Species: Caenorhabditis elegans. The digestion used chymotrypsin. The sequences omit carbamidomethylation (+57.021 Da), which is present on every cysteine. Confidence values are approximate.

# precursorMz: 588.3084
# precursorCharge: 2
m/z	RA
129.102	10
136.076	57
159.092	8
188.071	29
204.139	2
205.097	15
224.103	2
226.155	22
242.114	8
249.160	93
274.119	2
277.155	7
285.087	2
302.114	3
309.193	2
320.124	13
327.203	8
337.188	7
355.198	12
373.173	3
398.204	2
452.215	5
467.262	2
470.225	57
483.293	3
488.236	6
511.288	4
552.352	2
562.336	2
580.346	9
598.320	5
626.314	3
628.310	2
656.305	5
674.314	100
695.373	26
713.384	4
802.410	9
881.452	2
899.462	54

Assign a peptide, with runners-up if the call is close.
{"YIPKPGSLDW": "99%"}

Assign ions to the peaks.
Y immonium = 136.076; W immonium = 159.092; y1 = 205.097; internal-PGS-H2O = 224.103; internal-PK = 226.155; internal-PGS = 242.114; a2 = 249.160; b2 = 277.155; y2-H2O = 302.114; y2 = 320.124; internal-PGSL = 355.198; internal-GSLD = 373.173; internal-PKPGS = 467.262; internal-PGSLD = 470.225; internal-PKPGSL = 580.346; y6-H2O = 656.305; y6 = 674.314; y7 = 802.410; y8-H2O = 881.452; y8 = 899.462

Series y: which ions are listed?
y1, y2, y6, y7 and y8.

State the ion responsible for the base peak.
m/z 674.314 corresponds to y6, i.e. the last 6 residues (PGSLDW), charge 1+.

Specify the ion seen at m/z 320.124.
The peak at m/z 320.124 comes from y2, that is, the last 2 residues (DW), charge 1+.